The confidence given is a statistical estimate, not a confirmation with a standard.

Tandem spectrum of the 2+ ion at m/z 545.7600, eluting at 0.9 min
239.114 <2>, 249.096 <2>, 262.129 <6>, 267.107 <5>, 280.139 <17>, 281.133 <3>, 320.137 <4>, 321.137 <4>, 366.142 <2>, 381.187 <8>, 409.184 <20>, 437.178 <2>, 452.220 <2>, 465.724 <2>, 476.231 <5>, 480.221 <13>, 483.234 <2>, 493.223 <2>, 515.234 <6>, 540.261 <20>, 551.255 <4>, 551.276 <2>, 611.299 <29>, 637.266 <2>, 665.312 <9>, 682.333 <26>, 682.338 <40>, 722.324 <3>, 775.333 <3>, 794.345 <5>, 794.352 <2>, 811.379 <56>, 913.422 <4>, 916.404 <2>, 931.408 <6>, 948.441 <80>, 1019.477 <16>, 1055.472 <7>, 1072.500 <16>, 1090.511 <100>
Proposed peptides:
#1 AAHEAAGNGHR (very high)
Modified residues: none; Chemical formula: C43H67N19O15; Calculated mass: 1089.5064 Da; Intensity explained: 83%; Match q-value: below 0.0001; Protein: Probable glycine dehydrogenase (decarboxylating) subunit 2 (gcvPB, Q9A354); Order not shown by the fragments: G9-H10
Peak labels:
239.11: int(HE-CO)
249.10: int(HE-H2O)
262.13: b3-H2O+
267.11: int(HE)
280.14: b3+
381.19: a4+
409.18: b4+
465.72: y9-H2O++
480.22: b5+
483.23: y4+
540.26: y5+
551.26: b6+
611.30: y6+
665.31: y7-NH3+
682.34: y7+
722.32: b8+
794.35: y8-NH3+
811.38: y8+
916.40: b10+
931.41: y9-NH3+
948.44: y9+
1019.48: y10+
1090.51: prec+

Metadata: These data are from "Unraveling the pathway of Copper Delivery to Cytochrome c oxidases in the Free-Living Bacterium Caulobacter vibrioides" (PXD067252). The material is from Caulobacter vibrioides NA1000. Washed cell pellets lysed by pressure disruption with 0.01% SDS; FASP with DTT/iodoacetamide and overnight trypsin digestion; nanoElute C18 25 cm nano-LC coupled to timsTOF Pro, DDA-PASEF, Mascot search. Experimental condition: strain: NA1000; material: whole cells. The protease here was trypsin. The instrument in this experiment was timsTOF Pro.